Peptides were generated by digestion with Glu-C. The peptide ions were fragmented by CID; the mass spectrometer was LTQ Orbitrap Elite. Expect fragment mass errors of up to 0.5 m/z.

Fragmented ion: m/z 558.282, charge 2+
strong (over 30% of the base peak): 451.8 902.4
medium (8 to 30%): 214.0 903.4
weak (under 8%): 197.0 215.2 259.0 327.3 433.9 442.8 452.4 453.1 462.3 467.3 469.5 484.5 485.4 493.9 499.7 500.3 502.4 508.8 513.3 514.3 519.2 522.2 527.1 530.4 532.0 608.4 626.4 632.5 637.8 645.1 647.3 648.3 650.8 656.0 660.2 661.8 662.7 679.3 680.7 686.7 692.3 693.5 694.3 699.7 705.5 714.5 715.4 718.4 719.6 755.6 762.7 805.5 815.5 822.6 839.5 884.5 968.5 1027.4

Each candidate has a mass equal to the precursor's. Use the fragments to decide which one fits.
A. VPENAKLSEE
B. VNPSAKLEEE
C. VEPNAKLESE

B (VNPSAKLEEE).

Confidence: secure
Marked peaks: {"197.0": "b2-NH3", "214.0": "b2", "259.0": "y2-H2O", "442.8": "y8-H2O++", "451.8": "y8++", "499.7": "y9-H2O++", "508.8": "y9++", "647.3": "y5", "648.3": "y5 M+1", "718.4": "y6", "719.6": "y6 M+1", "839.5": "b8", "884.5": "y8-H2O", "902.4": "y8", "903.4": "y8 M+1", "968.5": "b9"}